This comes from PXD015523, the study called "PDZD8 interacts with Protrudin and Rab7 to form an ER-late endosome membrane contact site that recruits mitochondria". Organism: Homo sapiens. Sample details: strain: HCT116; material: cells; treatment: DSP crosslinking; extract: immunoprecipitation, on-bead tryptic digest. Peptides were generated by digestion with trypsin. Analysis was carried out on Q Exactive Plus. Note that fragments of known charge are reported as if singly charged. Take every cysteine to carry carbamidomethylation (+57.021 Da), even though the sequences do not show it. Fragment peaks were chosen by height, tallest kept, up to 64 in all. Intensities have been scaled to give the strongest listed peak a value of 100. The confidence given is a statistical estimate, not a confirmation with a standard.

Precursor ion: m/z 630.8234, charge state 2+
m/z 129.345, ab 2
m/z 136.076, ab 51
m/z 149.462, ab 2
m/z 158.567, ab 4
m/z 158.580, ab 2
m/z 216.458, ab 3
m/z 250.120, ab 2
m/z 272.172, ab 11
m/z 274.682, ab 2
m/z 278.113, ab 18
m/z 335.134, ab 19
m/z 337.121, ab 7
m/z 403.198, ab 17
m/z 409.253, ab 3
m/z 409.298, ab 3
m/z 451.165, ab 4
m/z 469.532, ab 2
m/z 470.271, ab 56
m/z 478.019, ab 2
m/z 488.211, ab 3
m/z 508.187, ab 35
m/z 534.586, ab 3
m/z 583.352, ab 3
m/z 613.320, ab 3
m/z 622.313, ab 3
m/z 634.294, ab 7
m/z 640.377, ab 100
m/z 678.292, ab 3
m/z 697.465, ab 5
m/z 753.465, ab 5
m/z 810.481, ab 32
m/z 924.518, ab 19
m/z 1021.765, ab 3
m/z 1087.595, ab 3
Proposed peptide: [+42.0106]-MYNGIGLPTPR
Reliability: very high
PTMs: acetylation on the N-terminus; Molecular formula: C56H89N15O16S; Precursor mass error: -0.8 ppm; Explained intensity: 85%; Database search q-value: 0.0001; Protein match: Serine/arginine repetitive matrix protein 2 (SRRM2, Q9UQ35); Protein positions: 1-11; Neutral mass: 1259.632 Da
Annotated peaks:
m/z 129.345, ab 2, id ?
m/z 136.076, ab 51, id Y immonium
m/z 149.462, ab 2, id ?
m/z 158.567, ab 4, id ?
m/z 158.580, ab 2, id ?
m/z 216.458, ab 3, id ?
m/z 250.120, ab 2, id internal YN-CO
m/z 272.172, ab 11, id y2+
m/z 274.682, ab 2, id ?
m/z 278.113, ab 18, id internal YN
m/z 335.134, ab 19, id internal YNG
m/z 337.121, ab 7, id b2+
m/z 403.198, ab 17, id ?
m/z 409.253, ab 3, id ?
m/z 409.298, ab 3, id ?
m/z 451.165, ab 4, id b3+
m/z 469.532, ab 2, id ?
m/z 470.271, ab 56, id y4+
m/z 478.019, ab 2, id ?
m/z 488.211, ab 3, id ?
m/z 508.187, ab 35, id b4+
m/z 534.586, ab 3, id ?
m/z 583.352, ab 3, id y5+
m/z 613.320, ab 3, id ?
m/z 622.313, ab 3, id parent-NH3++
m/z 634.294, ab 7, id ?
m/z 640.377, ab 100, id y6+
m/z 678.292, ab 3, id b6+
m/z 697.465, ab 5, id ?
m/z 753.465, ab 5, id y7+
m/z 810.481, ab 32, id y8+
m/z 924.518, ab 19, id y9+
m/z 1021.765, ab 3, id ?
m/z 1087.595, ab 3, id y10+